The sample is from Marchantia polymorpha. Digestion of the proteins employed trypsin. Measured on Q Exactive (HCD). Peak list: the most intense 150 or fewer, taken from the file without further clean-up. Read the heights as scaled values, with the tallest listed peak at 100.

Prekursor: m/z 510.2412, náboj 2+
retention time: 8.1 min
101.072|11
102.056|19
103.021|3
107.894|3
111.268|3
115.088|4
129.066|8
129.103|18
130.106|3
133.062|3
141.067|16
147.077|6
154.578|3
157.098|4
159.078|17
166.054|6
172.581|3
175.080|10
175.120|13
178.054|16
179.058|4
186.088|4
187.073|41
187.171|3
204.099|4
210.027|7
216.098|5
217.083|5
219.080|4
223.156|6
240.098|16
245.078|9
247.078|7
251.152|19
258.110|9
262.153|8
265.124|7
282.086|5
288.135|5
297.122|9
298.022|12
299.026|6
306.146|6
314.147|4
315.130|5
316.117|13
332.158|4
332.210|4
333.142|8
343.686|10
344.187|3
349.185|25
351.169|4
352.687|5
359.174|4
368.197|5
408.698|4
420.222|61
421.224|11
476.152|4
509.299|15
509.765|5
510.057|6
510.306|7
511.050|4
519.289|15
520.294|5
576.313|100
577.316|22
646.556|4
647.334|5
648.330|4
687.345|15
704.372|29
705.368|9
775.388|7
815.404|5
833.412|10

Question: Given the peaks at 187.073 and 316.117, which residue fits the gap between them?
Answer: That is a gap of 129.044, so it matches glutamate (E) (residue mass 129.043).

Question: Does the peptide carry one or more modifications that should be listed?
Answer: Modifications to report: none.

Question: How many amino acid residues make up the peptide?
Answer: The peptide has 10 residues.

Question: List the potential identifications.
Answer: ADEQGVASSR
Confidence: confident

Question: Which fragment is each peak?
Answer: 175.120 [y1+] | 262.153 [y2+] | 349.185 [y3+] | 420.222 [y4+] | 519.289 [y5+] | 576.313 [y6+] | 704.372 [y7+] | 352.687 [y7++] | 833.412 [y8+] | 187.073 [b2+] | 316.117 [b3+] | 332.158 [y3-NH3+] | 687.345 [y7-NH3+] | 343.686 [y7-H2O++] | 815.404 [y8-H2O+] | 408.698 [y8-NH3++] | 159.078 [a2+] | 129.103 [int(GV-CO)] | 157.098 [int(GV)] | 186.088 [int(QG)] | 217.083 [int(DE-CO)] | 240.098 [int(EQ-H2O)] | 245.078 [int(DE)] | 258.110 [int(EQ)] | 297.122 [int(EQG-H2O)] | 315.130 [int(EQG)] | 101.072 [Q immonium] | 102.056 [E immonium] | 130.106 [int(GV-CO) isotope] | 344.187 [y7-H2O++ isotope] | 421.224 [y4+ isotope] | 520.294 [y5+ isotope] | 577.316 [y6+ isotope]

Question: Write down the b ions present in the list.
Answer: b2 and b3.

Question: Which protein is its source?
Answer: AAA+ ATPase domain-containing protein (AXG93_2090s1200, A0A176W9Q2), residues 93 to 102.

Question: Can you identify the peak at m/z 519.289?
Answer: Peak m/z 519.289 -> y5+: the last 5 residues (VASSR), charge 1+.